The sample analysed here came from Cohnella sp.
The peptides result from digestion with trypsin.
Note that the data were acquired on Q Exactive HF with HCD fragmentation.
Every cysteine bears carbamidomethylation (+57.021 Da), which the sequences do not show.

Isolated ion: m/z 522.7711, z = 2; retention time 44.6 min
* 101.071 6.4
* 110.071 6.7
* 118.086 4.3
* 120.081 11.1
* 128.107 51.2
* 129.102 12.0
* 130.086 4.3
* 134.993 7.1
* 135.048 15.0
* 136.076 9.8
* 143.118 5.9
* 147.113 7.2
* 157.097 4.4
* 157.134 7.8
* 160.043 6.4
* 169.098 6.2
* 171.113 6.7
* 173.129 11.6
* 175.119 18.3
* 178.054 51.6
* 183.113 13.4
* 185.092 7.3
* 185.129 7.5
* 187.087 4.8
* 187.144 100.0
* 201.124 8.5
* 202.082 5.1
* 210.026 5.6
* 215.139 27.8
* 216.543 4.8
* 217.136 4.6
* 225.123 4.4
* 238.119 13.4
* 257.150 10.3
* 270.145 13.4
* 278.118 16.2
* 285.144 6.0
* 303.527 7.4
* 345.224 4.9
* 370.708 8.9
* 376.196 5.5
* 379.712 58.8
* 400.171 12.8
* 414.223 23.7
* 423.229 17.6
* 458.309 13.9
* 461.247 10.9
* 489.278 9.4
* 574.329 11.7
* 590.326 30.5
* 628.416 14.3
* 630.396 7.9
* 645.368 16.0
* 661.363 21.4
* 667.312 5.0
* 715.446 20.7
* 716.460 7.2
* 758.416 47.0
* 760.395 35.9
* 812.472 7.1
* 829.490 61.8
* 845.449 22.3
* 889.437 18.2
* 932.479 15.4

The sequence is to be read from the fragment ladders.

Converting the precursor at m/z 522.7711 (2+) to neutral mass gives 1043.528 Da.

For the y series, read from the C-terminus and start from water plus a proton (19.018):
y1 175.119: +156.101 = R
y? 461.247: +286.128 = residues left unassigned
y? 574.329: +113.082 = L/I
y? 645.368: +71.039 = A
y? 760.395: +115.027 = D
y? 889.437: +129.042 = E
From the last y ion up to MH+: 155.10 = L/I with the terminal +42.01

b series (read from the N-terminus; start 1.007, a proton):
b2 285.144: +284.137 = a gap, perhaps F + H
b3 400.171: +115.027 = D

Sequence with mass gaps: (ac)-LEDAL(286.128 Da)R. I and L are not distinguished.

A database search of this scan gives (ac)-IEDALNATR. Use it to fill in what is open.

286.128 Da is NAT, whose residues add up to 286.128.
The whole peptide comes to 1043.525 Da, against 1043.528 measured.

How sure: 0.85
Identified fragments:
a1 128.11
y1 175.12
a2 257.15
b2 285.14
b3 400.17
y4 461.25
y5 574.33
y6 645.37
y7 760.40
y8 889.44